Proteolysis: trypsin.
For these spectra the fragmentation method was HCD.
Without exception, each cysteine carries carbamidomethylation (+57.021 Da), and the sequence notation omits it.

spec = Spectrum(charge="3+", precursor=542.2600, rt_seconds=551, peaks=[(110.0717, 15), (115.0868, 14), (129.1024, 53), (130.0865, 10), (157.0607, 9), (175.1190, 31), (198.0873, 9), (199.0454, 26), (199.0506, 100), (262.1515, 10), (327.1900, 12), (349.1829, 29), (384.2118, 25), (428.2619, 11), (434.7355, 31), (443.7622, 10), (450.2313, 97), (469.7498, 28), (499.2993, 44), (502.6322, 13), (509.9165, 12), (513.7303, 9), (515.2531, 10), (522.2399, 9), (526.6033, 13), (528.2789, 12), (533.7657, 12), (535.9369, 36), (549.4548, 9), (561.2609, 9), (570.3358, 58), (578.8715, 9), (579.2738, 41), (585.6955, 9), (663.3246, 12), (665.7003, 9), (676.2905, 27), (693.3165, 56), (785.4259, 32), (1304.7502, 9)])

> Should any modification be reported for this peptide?
Yes. Modification list: oxidation on M9.

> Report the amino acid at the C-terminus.
Residue: arginine (R).

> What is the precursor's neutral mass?
With 1.00728 as the proton mass, (m/z − 1.00728) × 3 = 1623.758 Da.

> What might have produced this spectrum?
* ARTVAATNM(+15.99)NETSSR, 90%

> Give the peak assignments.
175.1190 = y_1 | 262.1515 = y_2 | 327.1900 = b_7-18^2+ | 349.1829 = y_3 | 384.2118 = b_8-18^2+ | 428.2619 = b_4 | 450.2313 = y_4 | 499.2993 = b_5 | 561.2609 = y_5-18 | 570.3358 = b_6 | 579.2738 = y_5 | 676.2905 = y_6-17 | 693.3165 = y_6 | 785.4259 = b_8

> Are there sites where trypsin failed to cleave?
Total missed: 1 (after R2).

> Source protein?
Kinesin-like protein KIF1C (KIF1C, O43896), residues 202 to 216; it is shared, with other genes numbering 2.